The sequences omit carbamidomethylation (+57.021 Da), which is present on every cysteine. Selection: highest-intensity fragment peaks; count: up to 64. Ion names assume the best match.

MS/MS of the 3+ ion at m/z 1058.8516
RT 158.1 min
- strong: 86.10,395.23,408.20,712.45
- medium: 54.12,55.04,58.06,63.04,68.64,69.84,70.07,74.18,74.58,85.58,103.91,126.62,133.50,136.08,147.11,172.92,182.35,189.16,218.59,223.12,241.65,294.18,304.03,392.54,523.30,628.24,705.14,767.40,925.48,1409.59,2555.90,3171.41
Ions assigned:
imm. P 70.07
imm. L/I 86.10
imm. Y 136.08
y1 147.11
y2 294.18
y3 395.23
b5 408.20
y6 767.40
y8 925.48
Proposed sequence: GGHGVPLSNFM[Oxidation]NAQYFATVELGTPFQTFK
Confidence: 90%
Modifications: oxidation on M11 | Intensity explained: 45% | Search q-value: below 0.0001 | From protein: Saccharopepsin (CNAG_00581, J9VH59) | Taxon: Cryptococcus neoformans | Order not fixed by the main ion series: G1-V5, P6-L21, G22-T23, P24-Q26

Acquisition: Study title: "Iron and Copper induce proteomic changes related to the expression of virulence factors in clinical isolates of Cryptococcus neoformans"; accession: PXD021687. The specimen is from Cryptococcus neoformans VNI. Experimental condition: strain: clinical isolate 2807 (VNI); material: cytoplasmic protein extract of yeast cells; medium: minimal medium. The enzyme used for digestion was trypsin. The instrument used was Q Exactive HF.